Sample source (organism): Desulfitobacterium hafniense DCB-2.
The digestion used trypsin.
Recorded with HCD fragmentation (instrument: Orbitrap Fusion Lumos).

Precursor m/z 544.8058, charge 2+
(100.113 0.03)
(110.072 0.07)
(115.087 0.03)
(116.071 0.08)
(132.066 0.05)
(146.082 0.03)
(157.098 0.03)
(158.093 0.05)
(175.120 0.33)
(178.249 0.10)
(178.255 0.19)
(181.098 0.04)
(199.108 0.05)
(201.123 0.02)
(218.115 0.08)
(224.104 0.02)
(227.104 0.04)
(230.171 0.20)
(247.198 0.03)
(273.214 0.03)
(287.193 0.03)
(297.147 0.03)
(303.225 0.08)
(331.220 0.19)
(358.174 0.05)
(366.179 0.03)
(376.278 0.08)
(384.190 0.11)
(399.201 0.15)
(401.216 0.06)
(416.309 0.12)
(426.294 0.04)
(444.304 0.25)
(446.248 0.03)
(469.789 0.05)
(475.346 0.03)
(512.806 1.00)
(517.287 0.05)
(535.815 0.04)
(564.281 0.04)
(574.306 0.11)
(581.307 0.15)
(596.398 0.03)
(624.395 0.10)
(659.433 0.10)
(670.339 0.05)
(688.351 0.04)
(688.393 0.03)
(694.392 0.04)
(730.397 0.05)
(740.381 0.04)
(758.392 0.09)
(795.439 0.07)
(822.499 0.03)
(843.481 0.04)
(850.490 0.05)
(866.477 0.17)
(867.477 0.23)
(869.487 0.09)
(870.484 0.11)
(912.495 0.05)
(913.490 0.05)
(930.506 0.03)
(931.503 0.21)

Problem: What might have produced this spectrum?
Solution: [+229.1629]-TIPM[+15.9949]PER, 90%

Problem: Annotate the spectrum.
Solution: y1 = 175.120; y3 = 401.216; y6 = 758.392; b1 = 331.220; b2 = 444.304; b4 = 688.393; y1-NH3 = 158.093; y3-NH3 = 384.190; y5-CH4SO = 581.307; y6-CH4SO = 694.392; y6-H2O = 740.381; b2-H2O = 426.294; b4-CH4SO = 624.395; b6-CH4SO = 850.490; a1 = 303.225; a2 = 416.309; parent-CH4SO 2+ = 512.806; tag ion = 230.171

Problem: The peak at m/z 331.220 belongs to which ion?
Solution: m/z 331.220 corresponds to b1, i.e. the first residue (T), charge 1+.

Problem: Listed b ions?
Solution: b1, b2 and b4.

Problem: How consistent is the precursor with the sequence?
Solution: Theoretical m/z = 544.8022, thus error = +6.6 ppm.